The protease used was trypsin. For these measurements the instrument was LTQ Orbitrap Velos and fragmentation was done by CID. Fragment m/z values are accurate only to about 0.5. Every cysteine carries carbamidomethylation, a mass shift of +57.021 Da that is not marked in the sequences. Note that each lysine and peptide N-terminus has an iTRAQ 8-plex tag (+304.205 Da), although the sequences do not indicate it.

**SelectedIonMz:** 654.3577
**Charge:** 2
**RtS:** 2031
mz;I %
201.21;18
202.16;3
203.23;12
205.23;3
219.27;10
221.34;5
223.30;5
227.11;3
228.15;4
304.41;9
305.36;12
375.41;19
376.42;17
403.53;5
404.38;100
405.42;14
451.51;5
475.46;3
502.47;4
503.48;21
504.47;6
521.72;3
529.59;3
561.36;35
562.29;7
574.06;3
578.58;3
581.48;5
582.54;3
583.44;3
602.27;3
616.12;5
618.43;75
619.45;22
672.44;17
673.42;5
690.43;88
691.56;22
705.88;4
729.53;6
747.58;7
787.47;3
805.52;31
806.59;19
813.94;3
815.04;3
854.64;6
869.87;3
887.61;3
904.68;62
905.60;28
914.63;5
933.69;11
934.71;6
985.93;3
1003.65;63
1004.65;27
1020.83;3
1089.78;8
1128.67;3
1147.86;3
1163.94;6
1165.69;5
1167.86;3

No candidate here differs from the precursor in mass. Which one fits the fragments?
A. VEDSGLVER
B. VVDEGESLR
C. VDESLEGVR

Which one? B, VVDEGESLR. Matching the b and y ions to the spectrum gives 6 for A, 12 for B and 2 for C.

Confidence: 0.99
Marked peaks:
mz,ion
375.41,y3
404.38,b1
405.42,b1 13C
475.46,a2
503.48,b2
561.36,y5
562.29,y5 13C
618.43,b3
619.45,b3 13C
672.44,y6-H2O
690.43,y6
691.56,y6 13C
729.53,b4-H2O
747.58,b4
787.47,y7-H2O
805.52,y7
806.59,y7 13C
887.61,y8-NH3
904.68,y8
905.60,y8 13C
933.69,b6
934.71,b6 13C
1020.83,b7